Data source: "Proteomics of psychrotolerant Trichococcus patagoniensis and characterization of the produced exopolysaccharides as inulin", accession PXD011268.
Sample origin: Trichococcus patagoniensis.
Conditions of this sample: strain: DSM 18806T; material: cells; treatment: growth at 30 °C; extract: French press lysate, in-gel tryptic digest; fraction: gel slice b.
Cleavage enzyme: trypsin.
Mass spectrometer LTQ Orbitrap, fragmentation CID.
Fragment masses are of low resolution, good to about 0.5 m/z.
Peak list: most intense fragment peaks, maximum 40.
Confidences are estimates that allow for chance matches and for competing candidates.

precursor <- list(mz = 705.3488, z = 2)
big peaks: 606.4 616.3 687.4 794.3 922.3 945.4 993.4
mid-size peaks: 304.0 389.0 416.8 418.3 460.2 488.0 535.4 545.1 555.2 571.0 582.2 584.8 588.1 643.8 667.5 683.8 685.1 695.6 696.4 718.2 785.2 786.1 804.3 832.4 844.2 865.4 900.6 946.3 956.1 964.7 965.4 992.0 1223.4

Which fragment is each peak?
418.3 = y3, 606.4 = y5, 794.3 = y7, 865.4 = y8, 922.3 = y9, 993.4 = y10, 582.2 = y12 2+, 616.3 = b7, 804.3 = b9, 588.1 = y5-H2O, 460.2 = a5, 304.0 = y2 or b3, 696.4 = parent-H2O 2+

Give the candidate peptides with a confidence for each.
VFGLAGASTGMNER (confidence 99%)

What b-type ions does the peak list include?
b7 and b9.

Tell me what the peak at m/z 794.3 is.
The ion y7 gives the peak at m/z 794.3; it corresponds to the last 7 residues (STGMNER), charge 1+.

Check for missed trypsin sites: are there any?
It has none.